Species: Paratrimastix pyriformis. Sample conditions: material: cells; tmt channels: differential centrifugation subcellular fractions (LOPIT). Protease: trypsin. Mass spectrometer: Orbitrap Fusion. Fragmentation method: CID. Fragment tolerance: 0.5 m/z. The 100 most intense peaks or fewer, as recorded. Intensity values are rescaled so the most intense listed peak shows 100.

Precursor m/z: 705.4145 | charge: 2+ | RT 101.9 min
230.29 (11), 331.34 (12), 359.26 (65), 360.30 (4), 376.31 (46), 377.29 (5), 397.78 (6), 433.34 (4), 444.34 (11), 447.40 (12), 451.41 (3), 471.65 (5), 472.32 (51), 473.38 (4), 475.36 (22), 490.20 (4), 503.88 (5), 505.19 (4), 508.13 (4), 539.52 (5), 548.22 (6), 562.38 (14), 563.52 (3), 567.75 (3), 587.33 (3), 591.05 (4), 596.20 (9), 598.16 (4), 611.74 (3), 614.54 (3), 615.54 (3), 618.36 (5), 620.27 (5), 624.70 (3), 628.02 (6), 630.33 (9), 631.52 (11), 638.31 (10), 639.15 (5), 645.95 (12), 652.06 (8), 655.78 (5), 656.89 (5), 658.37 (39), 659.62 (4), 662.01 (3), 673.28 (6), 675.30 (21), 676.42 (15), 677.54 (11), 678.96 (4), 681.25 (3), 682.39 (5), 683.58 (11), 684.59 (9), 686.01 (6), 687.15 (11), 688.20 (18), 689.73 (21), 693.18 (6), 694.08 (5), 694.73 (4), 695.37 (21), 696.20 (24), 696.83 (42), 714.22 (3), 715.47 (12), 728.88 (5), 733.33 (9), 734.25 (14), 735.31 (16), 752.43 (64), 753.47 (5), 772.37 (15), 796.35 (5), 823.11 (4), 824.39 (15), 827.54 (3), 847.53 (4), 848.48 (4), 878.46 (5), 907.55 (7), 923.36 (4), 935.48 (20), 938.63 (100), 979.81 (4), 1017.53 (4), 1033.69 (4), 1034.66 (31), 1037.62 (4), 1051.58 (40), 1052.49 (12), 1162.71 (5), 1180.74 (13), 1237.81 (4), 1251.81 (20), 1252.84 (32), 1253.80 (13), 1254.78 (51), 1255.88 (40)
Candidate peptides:
1. (tmt)-EIWGGYVK(tmt) (99%)
Bond coverage: 7 of 7
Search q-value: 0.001
Protein: histone acetyltransferase (PAPYR_7784, A0ABQ8UGN5)
Precursor neutral mass: 1408.814 Da
Residues the ladder does not order: none
Fragment ions: 331.34 (a1), 359.26 (b1), 360.30 (b1 13C), 376.31 (y1), 377.29 (y1 13C), 444.34 (a2), 472.32 (b2), 473.38 (b2 13C), 475.36 (y2), 630.33 (a3), 638.31 (y3), 639.15 (y3 13C), 658.37 (b3), 695.37 (y4), 696.83 (prec-H2O++), 715.47 (b4), 752.43 (y5), 753.47 (y5 13C), 772.37 (b5), 935.48 (b6), 938.63 (y6), 1034.66 (b7), 1051.58 (y7), 1052.49 (y7 13C)